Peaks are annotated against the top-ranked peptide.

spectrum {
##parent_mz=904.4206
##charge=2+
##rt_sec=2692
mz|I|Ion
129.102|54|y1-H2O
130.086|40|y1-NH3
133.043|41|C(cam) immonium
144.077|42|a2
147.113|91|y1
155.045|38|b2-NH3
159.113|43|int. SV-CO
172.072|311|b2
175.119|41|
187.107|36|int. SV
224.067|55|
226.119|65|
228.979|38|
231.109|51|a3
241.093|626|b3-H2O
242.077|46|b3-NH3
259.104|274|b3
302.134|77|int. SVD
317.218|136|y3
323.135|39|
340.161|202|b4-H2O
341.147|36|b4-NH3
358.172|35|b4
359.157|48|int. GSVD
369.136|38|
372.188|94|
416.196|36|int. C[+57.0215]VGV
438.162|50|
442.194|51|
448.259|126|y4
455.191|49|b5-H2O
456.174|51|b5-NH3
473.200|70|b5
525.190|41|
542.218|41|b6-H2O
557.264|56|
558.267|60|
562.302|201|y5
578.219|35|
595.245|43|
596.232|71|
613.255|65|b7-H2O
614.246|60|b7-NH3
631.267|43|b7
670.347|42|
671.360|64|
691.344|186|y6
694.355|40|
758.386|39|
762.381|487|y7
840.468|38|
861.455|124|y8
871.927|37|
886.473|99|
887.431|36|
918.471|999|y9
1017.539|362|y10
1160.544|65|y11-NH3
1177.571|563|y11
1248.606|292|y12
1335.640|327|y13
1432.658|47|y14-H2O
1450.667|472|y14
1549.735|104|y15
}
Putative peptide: NGSVDSAC[+57.0215]VGVAENMGIK (prob. 0.99)
Mass error: +1.4 ppm | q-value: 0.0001 | Observed mass: 1806.827 Da | Residues the ladder does not order: N1-G2, G16-I17

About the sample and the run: Recorded for this sample: organism: Metallosphaera javensis; material: whole cells; treatment: none (host monoculture). The peptides result from digestion with trypsin. Note that the data were acquired on Orbitrap Exploris 480 with HCD fragmentation.